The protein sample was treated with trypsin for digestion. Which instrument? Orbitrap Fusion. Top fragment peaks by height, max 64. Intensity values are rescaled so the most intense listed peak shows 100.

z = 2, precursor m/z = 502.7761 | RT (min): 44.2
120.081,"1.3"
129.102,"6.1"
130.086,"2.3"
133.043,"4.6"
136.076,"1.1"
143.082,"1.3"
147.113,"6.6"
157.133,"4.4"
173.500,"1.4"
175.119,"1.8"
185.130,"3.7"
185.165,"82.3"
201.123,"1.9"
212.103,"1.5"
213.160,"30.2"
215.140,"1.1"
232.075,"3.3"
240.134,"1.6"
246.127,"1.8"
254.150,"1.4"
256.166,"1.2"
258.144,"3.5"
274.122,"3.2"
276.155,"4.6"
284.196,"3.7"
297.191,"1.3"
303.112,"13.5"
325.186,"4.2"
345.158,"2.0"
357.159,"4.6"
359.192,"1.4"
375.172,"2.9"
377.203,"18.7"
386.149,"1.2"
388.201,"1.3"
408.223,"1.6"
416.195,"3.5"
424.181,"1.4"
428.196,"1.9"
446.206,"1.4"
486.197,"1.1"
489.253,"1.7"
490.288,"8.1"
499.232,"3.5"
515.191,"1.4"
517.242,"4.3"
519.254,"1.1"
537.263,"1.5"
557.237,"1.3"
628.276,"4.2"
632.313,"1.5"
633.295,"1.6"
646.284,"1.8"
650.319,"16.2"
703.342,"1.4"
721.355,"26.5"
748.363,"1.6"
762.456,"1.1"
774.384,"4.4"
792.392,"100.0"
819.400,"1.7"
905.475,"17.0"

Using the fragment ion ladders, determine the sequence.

From precursor m/z 502.7761 and charge 2+, the neutral mass comes to 1003.538 Da.

y ladder (C-terminus first), start = water + proton (19.018):
y1 147.113: +128.095 = K
y2 276.155: +129.042 = E
y3 377.203: +101.048 = T
y4 490.288: +113.085 = L/I
y5 650.319: +160.031 = C(+57.02)
y6 721.355: +71.036 = A
y7 792.392: +71.037 = A
y8 905.475: +113.083 = L/I
What is left from the last y ion to MH+: 99.07 = V

b ladder (N-terminus first), start = proton (1.007):
b2 213.160: +212.153 = a gap, perhaps L/I + V
b3 284.196: +71.036 = A

Match: VLAAC(+57.02)LTEK, calculated mass 1003.537 Da. Note that the steps do not separate L from I.

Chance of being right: 99%
Matched peaks: y1-H2O 129.102, y1-NH3 130.086, imm. C(cam) 133.043, internal AA 143.082, y1 147.113, internal LA-CO 157.133, internal LA 185.130, a2 185.165, b2 213.160, internal LT 215.140, internal AC(+57.02) 232.075, internal C(+57.02)L-CO 246.127, internal LAA 256.166, y2-H2O 258.144, internal C(+57.02)L 274.122, y2 276.155, b3 284.196, internal AAC(+57.02) 303.112, internal AC(+57.02)L 345.158, internal C(+57.02)LT-H2O 357.159, y3-H2O 359.192, internal C(+57.02)LT 375.172, y3 377.203, internal LAAC(+57.02) 416.195, internal AC(+57.02)LT 446.206, y4 490.288, y5-H2O 632.313, y5-NH3 633.295, y5 650.319, y6-H2O 703.342, y6 721.355, y7-H2O 774.384, y7 792.392, y8 905.475